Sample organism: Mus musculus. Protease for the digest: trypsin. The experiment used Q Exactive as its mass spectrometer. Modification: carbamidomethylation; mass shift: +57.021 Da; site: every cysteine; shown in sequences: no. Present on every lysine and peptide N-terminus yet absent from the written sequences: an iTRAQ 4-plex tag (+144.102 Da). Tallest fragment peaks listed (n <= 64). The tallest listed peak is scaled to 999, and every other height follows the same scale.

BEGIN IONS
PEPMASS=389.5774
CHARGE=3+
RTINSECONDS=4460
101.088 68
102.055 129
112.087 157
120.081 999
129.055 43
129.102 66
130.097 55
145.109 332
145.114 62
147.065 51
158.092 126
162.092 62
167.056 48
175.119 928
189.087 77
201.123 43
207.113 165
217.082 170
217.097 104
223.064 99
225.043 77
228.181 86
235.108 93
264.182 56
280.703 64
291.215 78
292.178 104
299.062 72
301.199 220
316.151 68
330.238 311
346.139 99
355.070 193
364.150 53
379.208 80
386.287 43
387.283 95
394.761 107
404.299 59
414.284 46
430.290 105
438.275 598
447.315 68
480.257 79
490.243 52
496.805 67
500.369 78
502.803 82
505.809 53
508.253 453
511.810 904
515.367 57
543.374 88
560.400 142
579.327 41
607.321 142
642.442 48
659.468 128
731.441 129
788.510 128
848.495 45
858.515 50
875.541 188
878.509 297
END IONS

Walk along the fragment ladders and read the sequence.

At charge 3+, a precursor m/z of 389.5774 gives a neutral mass of 1165.710 Da.

With water plus a proton (19.018) as the starting point, the y ladder from the C-terminus reads:
y1 175.119: +156.101 = R
y2 447.315: +272.196 = K(+144.10)
y3 560.400: +113.085 = L/I
y4 659.468: +99.068 = V
y5 788.510: +129.042 = E
y6 875.541: +87.031 = S
Subtracting the last y ion from MH+: 291.18 = F with the terminal +144.10

Starting from a proton (1.007), the b series reads from the N-terminus:
b1 292.178: +291.171 = F with the terminal +144.10
b2 379.208: +87.030 = S
b3 508.253: +129.045 = E
b4 607.321: +99.068 = V
Gap from the last b ion to MH+ - H2O: 541.39 = a gap, left open

The peptide assignment is FSEVLKR, for which the calculated mass is 1165.706 Da. The ladders do not distinguish L from I.

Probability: 0.99
Fragment annotation:
- imm(E), 102.055
- imm(R-17), 112.087
- imm(F), 120.081
- tag ion, 145.109
- y1-17, 158.092
- y1, 175.119
- int SE-28, 189.087
- int SE, 217.082
- a1, 264.182
- y3^2, 280.703
- b1, 292.178
- int SEV, 316.151
- y4^2, 330.238
- b2, 379.208
- int LK, 386.287
- y5^2, 394.761
- y2-17, 430.290
- y6^2, 438.275
- y2, 447.315
- a3, 480.257
- b3-18, 490.243
- b6^2, 496.805
- b3, 508.253
- y3-17, 543.374
- y3, 560.400
- a4, 579.327
- b4, 607.321
- y4-17, 642.442
- y4, 659.468
- y5, 788.510
- y6-17, 858.515
- y6, 875.541